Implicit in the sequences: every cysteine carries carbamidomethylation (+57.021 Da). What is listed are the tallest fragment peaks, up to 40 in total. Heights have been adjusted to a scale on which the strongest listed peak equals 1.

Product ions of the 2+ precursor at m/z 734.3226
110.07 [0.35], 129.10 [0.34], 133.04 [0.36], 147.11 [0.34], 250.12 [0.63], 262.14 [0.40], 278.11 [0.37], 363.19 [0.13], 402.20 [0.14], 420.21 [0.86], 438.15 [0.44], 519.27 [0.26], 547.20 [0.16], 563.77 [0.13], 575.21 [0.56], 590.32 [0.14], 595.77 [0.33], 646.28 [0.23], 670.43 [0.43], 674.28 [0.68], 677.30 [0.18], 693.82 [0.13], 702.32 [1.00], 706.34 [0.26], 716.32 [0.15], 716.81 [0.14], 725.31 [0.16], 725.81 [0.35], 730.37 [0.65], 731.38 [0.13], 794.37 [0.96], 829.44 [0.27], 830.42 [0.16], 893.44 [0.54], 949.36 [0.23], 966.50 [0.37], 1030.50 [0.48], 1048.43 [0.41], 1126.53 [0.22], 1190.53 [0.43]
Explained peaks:
mz,ion
147.11,y1 +K
262.14,y2 +D
363.19,y3 +T
420.21,y4 +G
519.27,y5 +V
590.32,y6 +A
794.37,y8 +GM[+15.9949]
893.44,y9 +V
1030.50,y10 +H
1190.53,y11 +C
595.77,y11^2
677.30,y12^2 +Y
278.11,b2 +NY
438.15,b3 +C
575.21,b4 +H
674.28,b5 +V
949.36,b8 +GM[+15.9949]A
1048.43,b9 +V
129.10,y1-H2O
402.20,y4-H2O
730.37,y8-CH4SO
829.44,y9-CH4SO
966.50,y10-CH4SO
1126.53,y11-CH4SO
563.77,y11-CH4SO^2
250.12,a2
547.20,a4
646.28,a5
702.32,parent-CH4SO^2
725.31,parent-H2O^2
725.81,parent-NH3^2
110.07,H immonium
133.04,C(cam) immonium
Top candidate: NYCHVGM[+15.9949]AVGTDK
Reliability: 99%
Modified residues: oxidation on M7
Elemental formula: C60H94N18O21S2
Error: +1.6 ppm
Backbone bonds with an ion: 11 of 12
Measured neutral mass: 1466.631 Da

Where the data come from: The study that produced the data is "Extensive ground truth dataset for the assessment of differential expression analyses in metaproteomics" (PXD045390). Cleavage enzyme: trypsin. Instrument: Orbitrap Exploris 480; fragmentation: HCD.